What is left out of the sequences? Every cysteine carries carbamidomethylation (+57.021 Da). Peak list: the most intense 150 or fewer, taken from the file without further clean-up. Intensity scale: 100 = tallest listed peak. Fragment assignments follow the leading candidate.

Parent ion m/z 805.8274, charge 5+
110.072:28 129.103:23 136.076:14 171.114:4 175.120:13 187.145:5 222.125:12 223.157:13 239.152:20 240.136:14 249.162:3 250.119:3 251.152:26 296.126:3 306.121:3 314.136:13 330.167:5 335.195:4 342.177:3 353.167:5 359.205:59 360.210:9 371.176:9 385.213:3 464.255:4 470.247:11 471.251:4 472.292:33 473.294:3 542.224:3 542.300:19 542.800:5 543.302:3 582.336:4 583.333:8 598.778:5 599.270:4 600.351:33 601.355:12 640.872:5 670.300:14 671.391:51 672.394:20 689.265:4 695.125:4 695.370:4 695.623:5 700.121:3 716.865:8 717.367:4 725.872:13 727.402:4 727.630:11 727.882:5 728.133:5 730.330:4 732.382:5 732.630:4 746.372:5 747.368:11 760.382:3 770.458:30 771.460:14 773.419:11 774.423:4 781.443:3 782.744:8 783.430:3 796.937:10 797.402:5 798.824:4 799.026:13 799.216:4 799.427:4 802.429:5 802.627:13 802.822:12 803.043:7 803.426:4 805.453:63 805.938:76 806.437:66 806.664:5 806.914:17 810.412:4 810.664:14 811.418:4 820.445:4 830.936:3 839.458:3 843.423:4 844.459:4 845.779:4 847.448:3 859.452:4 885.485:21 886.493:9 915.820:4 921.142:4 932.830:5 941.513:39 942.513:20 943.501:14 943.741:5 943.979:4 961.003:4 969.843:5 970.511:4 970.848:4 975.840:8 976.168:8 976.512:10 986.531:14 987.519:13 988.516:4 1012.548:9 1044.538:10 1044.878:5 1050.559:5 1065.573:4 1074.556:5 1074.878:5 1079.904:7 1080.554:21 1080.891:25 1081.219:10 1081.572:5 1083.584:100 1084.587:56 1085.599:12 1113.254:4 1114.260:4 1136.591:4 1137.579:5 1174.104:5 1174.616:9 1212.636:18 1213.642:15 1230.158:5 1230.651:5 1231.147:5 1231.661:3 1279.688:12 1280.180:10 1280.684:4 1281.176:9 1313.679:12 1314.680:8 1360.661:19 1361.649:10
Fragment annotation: 175.120 [y1]; 359.205 [y3]; 472.292 [y4]; 600.351 [y5]; 671.391 [y6]; 770.458 [y7]; 885.485 [y8]; 986.531 [y9]; 1083.584 [y10]; 542.300 [y10++]; 1212.636 [y11]; 1313.679 [y12]; 725.872 [y13++]; 342.177 [y3-NH3]; 582.336 [y5-H2O]; 1065.573 [y10-H2O]; 716.865 [y13-H2O++]; 239.152 [b2-H2O]; 240.136 [b2-NH3]; 371.176 [b3-NH3]; 470.247 [b4-NH3]; 746.372 [b6-H2O]; 859.452 [b7-H2O]; 987.519 [b8-H2O]; 1230.158 [b20-NH3++]; 1279.688 [b21-NH3++]; 802.429 [precursor-NH3^5]; 171.114 [internal-VA]; 296.126 [internal-PTD-H2O]; 314.136 [internal-PTD]; 471.251 [internal-LDLE]; 110.072 [immonium H]; 136.076 [immonium Y]; 360.210 [y3 isotope]; 473.294 [y4 isotope]; 542.800 [y10++ isotope]; 543.302 [y10++ 2nd isotope]; 601.355 [y5 isotope]; 672.394 [y6 isotope]; 717.367 [y13-H2O++ isotope]; 771.460 [y7 isotope]; 802.627 [precursor-NH3^5 isotope]; 802.822 [precursor-NH3^5 2nd isotope]; 886.493 [y8 isotope]; 988.516 [b8-H2O isotope]; 1084.587 [y10 isotope]; 1085.599 [y10 2nd isotope]; 1213.642 [y11 isotope]; 1230.651 [b20-NH3++ isotope]; 1231.147 [b20-NH3++ 2nd isotope]; 1280.180 [b21-NH3++ isotope]; 1280.684 [b21-NH3++ 2nd isotope]; 1281.176 [b21-NH3++ 3rd isotope]; 1314.680 [y12 isotope]
Proposed peptide: QKMVNYIQMKLDLERETIELVHTEPTDVAQLPSR
Probability: 0.90
Modifications: none; Molecular formula: C175H290N48O56S2; Share of listed intensity explained: 48%; Protein: Twinfilin-2 (TWF2, Q6IBS0); Position in protein: 195-228; Organism: Homo sapiens; Observed mass: 4024.101 Da; Order not shown by the fragments: Q1-V21, P32-S33

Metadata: The biological source of the sample is Homo sapiens. The digest was prepared with trypsin. Precursor fragmentation: HCD.